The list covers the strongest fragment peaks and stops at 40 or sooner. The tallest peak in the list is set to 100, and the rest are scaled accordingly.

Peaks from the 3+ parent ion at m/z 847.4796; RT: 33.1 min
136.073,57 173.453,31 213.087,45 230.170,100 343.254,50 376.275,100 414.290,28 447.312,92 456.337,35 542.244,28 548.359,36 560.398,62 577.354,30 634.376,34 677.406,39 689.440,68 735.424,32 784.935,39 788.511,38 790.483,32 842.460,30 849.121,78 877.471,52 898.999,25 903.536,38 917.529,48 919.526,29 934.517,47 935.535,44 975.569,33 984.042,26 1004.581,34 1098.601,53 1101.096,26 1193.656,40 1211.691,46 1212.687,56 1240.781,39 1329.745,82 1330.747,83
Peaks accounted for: 136.073 imm Y | 213.087 PD internal | 230.170 whole tag | 376.275 y(1) | 447.312 y(2) | 542.244 PDLTD internal | 560.398 y(3) | 634.376 b(3) | 689.440 y(4) | 735.424 b(4) | 788.511 y(5) | 903.536 y(6) | 917.529 b(6)-H2O | 935.535 b(6) | 1004.581 y(7) | 1098.601 b(7) | 1211.691 b(8) | 1212.687 b(8) iso1 | 1329.745 y(10) | 1330.747 y(10) iso1
Putative IDs:
* K[+229.1629]FETLSYLPDLTDVELAK[+229.1629]: fairly confident
Formula: C112[13C]8H192N22[15N]2O35; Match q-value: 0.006; Observed mass: 2539.417 Da

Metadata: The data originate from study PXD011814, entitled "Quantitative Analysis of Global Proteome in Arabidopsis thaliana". Origin (species): Arabidopsis thaliana. Experimental condition: material: seedling. Cleaved with trypsin. MS instrument: Q Exactive | fragmentation: HCD.